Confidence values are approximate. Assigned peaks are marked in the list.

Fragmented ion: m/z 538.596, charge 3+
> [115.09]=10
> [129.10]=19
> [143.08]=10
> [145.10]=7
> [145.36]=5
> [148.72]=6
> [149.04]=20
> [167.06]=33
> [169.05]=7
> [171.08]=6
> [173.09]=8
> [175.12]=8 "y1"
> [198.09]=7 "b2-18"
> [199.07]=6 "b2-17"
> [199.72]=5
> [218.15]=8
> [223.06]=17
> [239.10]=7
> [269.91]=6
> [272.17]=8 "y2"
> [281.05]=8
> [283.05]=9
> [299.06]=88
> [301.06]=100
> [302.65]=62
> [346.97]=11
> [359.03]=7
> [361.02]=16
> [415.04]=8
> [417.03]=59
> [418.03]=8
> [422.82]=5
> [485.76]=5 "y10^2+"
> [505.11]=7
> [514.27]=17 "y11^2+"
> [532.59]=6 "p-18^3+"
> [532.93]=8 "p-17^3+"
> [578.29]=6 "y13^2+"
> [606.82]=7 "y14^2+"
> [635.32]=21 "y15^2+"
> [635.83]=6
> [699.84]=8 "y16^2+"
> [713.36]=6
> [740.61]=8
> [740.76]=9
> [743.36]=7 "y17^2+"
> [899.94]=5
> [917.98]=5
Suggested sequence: QSEGGGAGGGGGTVNRPR
Conf.: 99%
Competing matches: nothing close
PTMs: none
Elemental formula: C62H104N26O25
Cleavages seen: 9 of 17
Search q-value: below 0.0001
Protein match: Serine:arginine repetitive matrix 1 (EmuJ_000085000, A0A087VXT2)
Order taken from the database: G6-A7, G9-R16

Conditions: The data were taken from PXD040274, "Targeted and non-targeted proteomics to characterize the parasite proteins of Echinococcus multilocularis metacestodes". The biological material was derived from Echinococcus multilocularis. Conditions of this sample: material: metacestode vesicle tissue; method: nanoLC C18, Q Exactive, data-dependent label-free. The protein sample was treated with trypsin for digestion. Precursors were fragmented using HCD.